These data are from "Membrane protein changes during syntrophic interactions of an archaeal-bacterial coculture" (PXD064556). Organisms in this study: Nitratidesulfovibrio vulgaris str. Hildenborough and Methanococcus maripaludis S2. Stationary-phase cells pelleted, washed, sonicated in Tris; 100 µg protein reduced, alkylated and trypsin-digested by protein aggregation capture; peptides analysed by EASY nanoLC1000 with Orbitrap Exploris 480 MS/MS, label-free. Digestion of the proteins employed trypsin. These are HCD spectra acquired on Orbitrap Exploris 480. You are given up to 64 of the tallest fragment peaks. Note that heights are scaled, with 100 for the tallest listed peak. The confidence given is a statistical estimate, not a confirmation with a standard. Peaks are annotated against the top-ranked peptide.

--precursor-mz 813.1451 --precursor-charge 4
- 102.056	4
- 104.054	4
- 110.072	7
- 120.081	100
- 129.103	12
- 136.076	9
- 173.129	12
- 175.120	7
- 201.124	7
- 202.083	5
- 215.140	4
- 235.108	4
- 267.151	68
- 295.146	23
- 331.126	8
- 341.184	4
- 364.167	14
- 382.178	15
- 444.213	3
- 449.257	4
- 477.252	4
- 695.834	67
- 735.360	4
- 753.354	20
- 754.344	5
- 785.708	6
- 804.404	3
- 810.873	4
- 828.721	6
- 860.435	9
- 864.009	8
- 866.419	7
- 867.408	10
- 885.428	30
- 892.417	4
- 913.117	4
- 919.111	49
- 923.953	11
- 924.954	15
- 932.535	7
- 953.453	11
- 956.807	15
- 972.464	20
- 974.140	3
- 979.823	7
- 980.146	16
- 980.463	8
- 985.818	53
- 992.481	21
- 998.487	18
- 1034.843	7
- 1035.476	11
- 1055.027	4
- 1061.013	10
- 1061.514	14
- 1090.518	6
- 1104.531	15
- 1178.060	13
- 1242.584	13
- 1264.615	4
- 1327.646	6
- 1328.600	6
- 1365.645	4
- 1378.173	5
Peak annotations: 175.120 is y1 +R; 972.464 is y7; 695.834 is y10^2+ +FRD; 753.354 is y11^2+ +D; 810.873 is y12^2+ +D; 867.408 is y13^2+ +I; 923.953 is y14^2+ +L; 992.481 is y15^2+ +H; 1061.013 is y16^2+ +H; 1104.531 is y17^2+ +S; 1178.060 is y18^2+ +F; 785.708 is y18^3+; 1242.584 is y19^2+ +E; 828.721 is y19^3+; 866.419 is y20^3+ +L; 1327.646 is y21^2+ +G; 885.428 is y21^3+; 1378.173 is y22^2+ +T; 919.111 is y22^3+; 956.807 is y23^3+ +L; 985.818 is y24^3+ +S; 1034.843 is y25^3+ +F; 295.146 is b2 +FF; 382.178 is b3 +S; 364.167 is b3-H2O; 477.252 is b4-H2O; 267.151 is a2; 173.129 is int(SL-CO); 201.124 is int(SL); 215.140 is int(LT); 235.108 is int(FS); 102.056 is imm. E; 110.072 is imm. H; 120.081 is imm. F; 136.076 is imm. Y; 1061.514 is y16^2+ iso1
Top hit: FFSLTGLEFSHHLIDDFRDPAYYTW(ox)R
Reliability: possible
Alternative assignments: FFSLTGLEFSHHLIDDFRDP(ox)AYYTWR [unlikely]
Positional isomers that this scan does not fully resolve.
Neutral mass: 3248.551 Da